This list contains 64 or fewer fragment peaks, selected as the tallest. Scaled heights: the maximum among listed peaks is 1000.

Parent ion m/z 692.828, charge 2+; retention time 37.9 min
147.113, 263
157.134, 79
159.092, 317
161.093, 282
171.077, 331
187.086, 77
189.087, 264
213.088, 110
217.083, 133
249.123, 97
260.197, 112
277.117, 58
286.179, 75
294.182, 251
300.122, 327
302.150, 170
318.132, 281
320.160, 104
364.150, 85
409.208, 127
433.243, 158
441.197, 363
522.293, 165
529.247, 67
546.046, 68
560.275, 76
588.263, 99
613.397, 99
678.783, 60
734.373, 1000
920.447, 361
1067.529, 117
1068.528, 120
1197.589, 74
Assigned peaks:
y1+ 147.113
imm. W 159.092
a2+ 161.093
b2-H2O+ 171.077
b2+ 189.087
int. PD 213.088
int. SE 217.083
int. EF-CO 249.123
int. EF 277.117
y2+ 294.182
b3-H2O+ 300.122
b3+ 318.132
int. SEF 364.150
y3+ 409.208
int. PDLD 441.197
y4+ 522.293
y6+ 734.373
y7+ 920.447
y8+ 1067.529
y8+ M+1 1068.528
Proposed sequence: TSEFWPDLDFK
Assignment confidence: 99%
Order taken from the database: T1-S2, P6-D7

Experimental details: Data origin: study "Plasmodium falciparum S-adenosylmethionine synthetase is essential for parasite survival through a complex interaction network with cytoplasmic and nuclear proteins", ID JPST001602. Experimental condition: organism: Plasmodium falciparum; strain: NF54; extract: streptavidin pull-down of biotinylated proteins; method: nanoLC-MS/MS Orbitrap Exploris 480 DDA positive mode. The proteins were cleaved with trypsin. Dissociation method: HCD.